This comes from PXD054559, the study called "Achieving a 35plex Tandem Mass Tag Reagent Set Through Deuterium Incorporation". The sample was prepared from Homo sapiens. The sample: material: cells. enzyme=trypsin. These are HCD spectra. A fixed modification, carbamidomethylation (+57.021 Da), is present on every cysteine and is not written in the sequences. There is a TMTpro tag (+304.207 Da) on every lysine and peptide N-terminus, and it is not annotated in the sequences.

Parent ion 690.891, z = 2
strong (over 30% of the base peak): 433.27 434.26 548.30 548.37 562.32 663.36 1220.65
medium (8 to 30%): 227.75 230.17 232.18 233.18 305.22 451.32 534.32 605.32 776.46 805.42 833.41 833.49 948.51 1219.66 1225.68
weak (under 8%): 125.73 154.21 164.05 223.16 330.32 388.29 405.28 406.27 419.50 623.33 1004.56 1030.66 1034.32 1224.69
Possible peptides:
  QDGPMPK, probability 0.98
PTMs: only the fixed ones
Intensity explained: 44%
Bond coverage: 5 of 6
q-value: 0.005
Protein: Vesicle-associated membrane protein-associated protein A (VAPA, Q9P0L0)
Position in protein: 155-161
Species: Homo sapiens
Precursor neutral mass: 1379.767 Da
Assigned peaks: 548.37 (y2), 548.30 (b2), 433.27 (b1), 833.49 (y5), 305.22 (tag ion), 833.41 (b5), 605.32 (b3), 805.42 (a5), 451.32 (y1), 776.46 (y4), 948.51 (y6), 405.28 (a1)